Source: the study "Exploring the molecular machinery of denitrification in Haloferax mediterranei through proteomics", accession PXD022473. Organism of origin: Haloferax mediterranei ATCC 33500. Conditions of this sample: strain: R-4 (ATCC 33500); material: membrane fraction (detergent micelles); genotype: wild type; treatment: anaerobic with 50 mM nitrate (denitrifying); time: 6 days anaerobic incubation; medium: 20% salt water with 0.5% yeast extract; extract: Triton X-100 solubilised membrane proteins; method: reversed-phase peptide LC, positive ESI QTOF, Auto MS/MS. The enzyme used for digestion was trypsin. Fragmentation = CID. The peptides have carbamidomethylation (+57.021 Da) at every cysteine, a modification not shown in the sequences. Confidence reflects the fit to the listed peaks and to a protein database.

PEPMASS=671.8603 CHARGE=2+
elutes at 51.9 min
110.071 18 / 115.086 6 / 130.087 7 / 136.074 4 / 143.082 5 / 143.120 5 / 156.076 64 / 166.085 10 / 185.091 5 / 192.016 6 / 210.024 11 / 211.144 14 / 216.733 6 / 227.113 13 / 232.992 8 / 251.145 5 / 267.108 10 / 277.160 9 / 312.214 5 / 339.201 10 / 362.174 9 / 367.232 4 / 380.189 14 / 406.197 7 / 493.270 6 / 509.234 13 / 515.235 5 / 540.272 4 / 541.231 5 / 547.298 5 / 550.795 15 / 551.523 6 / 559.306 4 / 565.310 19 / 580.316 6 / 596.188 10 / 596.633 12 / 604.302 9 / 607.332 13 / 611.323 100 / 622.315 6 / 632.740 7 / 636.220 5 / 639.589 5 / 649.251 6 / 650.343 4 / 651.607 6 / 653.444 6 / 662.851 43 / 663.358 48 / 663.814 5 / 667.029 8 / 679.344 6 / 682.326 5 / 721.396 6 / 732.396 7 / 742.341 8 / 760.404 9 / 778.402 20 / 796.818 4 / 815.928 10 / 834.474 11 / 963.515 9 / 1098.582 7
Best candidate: ELHELGVPIQAH (confident)
Molecular formula: C60H95N17O18
Error: +1.4 ppm
Explained intensity: 53%
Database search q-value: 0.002
Species: Haloferax mediterranei
Specificity: one end was not made by the enzyme
Order not shown by the fragments: P8-Q10
Annotation: {"110.071": "Imm-H", "156.076": "y1+", "211.144": "internal-PI", "227.113": "y2+", "267.108": "internal-HE", "339.201": "internal-PIQ", "362.174": "b3-H2O+", "367.232": "internal-LGVP", "380.189": "b3+", "509.234": "b4+", "550.795": "y10++", "565.310": "y5+", "604.302": "b5-H2O+", "607.332": "y11++", "622.315": "b5+", "662.851": "parent-H2O++", "663.358": "parent-H2O++ 13C", "679.344": "b6+", "721.396": "y7+", "760.404": "b7-H2O+", "778.402": "b7+", "834.474": "y8+", "963.515": "y9+", "1098.582": "b10-H2O+"}